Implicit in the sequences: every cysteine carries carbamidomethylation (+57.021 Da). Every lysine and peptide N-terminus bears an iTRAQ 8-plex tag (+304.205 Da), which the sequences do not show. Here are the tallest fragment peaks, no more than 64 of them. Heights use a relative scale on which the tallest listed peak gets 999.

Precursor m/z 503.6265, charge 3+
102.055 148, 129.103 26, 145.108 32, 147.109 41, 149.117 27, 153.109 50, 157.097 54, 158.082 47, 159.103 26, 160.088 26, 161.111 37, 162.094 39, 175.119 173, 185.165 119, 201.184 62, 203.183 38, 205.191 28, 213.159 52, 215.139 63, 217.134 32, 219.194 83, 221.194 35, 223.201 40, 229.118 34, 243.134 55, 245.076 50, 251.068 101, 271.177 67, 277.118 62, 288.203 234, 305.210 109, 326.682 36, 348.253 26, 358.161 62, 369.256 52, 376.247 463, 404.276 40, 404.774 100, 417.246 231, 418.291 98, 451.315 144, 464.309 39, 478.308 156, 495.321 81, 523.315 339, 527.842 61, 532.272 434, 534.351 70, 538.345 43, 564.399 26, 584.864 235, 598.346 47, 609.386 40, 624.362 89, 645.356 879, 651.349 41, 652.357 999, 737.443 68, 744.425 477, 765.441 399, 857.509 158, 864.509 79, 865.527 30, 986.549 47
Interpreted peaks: imm(E) = 102.055, y1 = 175.119, int. LV-CO = 185.165, int. LV = 213.159, int. EL-CO = 215.139, int. ID = 229.118, int. EL = 243.134, int. DE = 245.076, y2-NH3 = 271.177, int. FE = 277.118, y2 = 288.203, tag ion = 305.210, a1 = 348.253, int. IDE = 358.161, b1 = 376.247, y3 = 417.246, a2 = 495.321, b2 = 523.315, y4 = 532.272, a3 = 624.362, y5 = 645.356, b3 = 652.357, y6 = 744.425, b4 = 765.441, y7 = 857.509, b5 = 864.509, y8 = 986.549
Putative IDs:
* AFELVIDEIR [99%]
PTMs: only the fixed ones
Intensity explained: 73%
Backbone bonds with an ion: 9 of 9
Protein match: Ysc84 actin-binding domain-containing protein (PHATR_44183, B5Y5L8)
Protein's organism: Phaeodactylum tricornutum
Neutral mass: 1507.858 Da
Order not shown by the fragments: none

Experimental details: Derived from Phaeodactylum tricornutum. Sample conditions: material: cells. The proteins had been digested by trypsin. Tandem mass spectra were obtained on LTQ Orbitrap Velos.